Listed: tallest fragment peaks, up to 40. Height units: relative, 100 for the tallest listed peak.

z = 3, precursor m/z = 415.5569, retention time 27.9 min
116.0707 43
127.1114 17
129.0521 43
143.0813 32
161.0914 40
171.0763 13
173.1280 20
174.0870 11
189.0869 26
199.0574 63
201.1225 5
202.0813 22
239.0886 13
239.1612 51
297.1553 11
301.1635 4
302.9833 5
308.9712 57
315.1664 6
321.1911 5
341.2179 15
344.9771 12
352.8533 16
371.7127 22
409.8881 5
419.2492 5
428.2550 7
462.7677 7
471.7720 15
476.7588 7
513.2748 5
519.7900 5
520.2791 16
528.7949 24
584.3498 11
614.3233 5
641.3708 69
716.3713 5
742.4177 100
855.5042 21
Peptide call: STNSLTGSRPPK, 99%
Formula: C51H89N17O19; Matched intensity: 56%; Protein: Early estrogen-induced gene 1 protein (EEIG1, Q5T9C2); Taxon: Homo sapiens; Neutral mass: 1243.649 Da
Fragment matches: y7 = 742.4177; y6 = 641.3708; a2 = 161.0914; b2 = 189.0869; y10(2+) = 528.7949; y7(2+) = 371.7127; int. NS = 202.0813; y8 = 855.5042; int. SL-CO = 173.1280; y10-NH3(2+) = 520.2791; y3 = 341.2179; y9(2+) = 471.7720; b2-H2O = 171.0763; y5 = 584.3498; int. NS-CO = 174.0870; int. NSL-H2O = 297.1553; y8(2+) = 428.2550; y9-H2O(2+) = 462.7677; int. NSL = 315.1664; int. SL = 201.1225; y10-H2O(2+) = 519.7900; y8-H2O(2+) = 419.2492; y6(2+) = 321.1911; int. GSR = 301.1635

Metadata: The analysed material came from Homo sapiens. Fragmentation was carried out by HCD.